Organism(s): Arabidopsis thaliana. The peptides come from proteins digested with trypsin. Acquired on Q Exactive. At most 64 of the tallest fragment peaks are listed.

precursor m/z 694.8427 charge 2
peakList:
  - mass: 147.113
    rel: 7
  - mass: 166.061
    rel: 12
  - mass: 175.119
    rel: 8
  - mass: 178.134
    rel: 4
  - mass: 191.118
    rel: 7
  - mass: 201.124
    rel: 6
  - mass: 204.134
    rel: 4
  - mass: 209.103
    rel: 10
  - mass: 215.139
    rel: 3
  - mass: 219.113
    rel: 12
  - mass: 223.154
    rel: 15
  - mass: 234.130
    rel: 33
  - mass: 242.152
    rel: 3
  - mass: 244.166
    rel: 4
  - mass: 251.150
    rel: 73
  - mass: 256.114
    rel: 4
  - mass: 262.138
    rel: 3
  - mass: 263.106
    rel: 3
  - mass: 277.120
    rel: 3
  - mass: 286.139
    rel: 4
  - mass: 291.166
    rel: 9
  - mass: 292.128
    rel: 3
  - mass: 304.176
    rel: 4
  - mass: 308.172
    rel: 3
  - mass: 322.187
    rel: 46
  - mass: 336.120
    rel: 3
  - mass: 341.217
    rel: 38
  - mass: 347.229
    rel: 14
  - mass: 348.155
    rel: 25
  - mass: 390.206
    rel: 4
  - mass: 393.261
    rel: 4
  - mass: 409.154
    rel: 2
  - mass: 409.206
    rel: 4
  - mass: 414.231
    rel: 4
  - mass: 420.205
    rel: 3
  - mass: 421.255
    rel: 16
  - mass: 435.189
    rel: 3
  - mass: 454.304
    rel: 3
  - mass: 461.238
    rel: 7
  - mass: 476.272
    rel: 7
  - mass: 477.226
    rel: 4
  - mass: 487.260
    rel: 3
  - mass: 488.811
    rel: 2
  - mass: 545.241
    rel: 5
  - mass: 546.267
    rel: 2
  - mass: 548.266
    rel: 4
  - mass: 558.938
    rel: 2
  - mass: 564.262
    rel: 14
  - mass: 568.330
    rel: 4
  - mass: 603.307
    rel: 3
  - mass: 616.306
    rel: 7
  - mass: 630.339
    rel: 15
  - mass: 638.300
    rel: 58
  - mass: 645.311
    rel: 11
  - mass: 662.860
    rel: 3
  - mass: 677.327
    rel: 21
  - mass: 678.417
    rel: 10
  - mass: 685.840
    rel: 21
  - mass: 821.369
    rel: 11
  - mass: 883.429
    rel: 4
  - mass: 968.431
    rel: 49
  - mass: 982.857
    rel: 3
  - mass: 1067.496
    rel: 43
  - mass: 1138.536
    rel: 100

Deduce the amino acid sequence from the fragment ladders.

The precursor m/z of 694.8427 at charge 2+ translates to a neutral mass of 1387.671 Da.

y ions read from the C-terminal end; the starting point is water plus a proton (19.018):
y1 147.113: +128.095 = K
y2 204.134: +57.021 = G
y3 291.166: +87.032 = S
y4 420.205: +129.039 = E
y5 477.226: +57.021 = G
y6 564.262: +87.036 = S
y8 821.369: +257.107 = a gap that could be A + W, or E + Q
y9 968.431: +147.062 = F
y10 1067.496: +99.065 = V
y11 1138.536: +71.040 = A
Interval from the last y ion to the full peptide (MH+): 250.14 = a gap that could be H + L/I

b ions, from the N-terminus, starting at a proton (1.007):
b2 251.150: +250.143 = a gap that could be H + L/I
b3 322.187: +71.037 = A
b4 421.255: +99.068 = V

From these steps alone: {250.143}AVF{257.107}SGESGK.

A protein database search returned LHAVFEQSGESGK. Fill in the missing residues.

250.143: LH, 250.143 by calculation
257.107: EQ, 257.101 by calculation
The peptide's calculated mass is 1387.673 Da.

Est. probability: 99%
Labelled peaks:
  1138.54 y11
  251.15 b2
  638.30 y12 2+
  968.43 y9
  322.19 b3
  1067.50 y10
  685.84 parent-H2O 2+
  421.26 b4
  223.15 a2
  564.26 y6
  821.37 y8
  209.10 HA internal
  291.17 y3
  147.11 y1
  477.23 y5
  204.13 y2
  304.18 b3-H2O
  393.26 a4
  308.17 HAV internal
  277.12 FE internal
  420.21 y4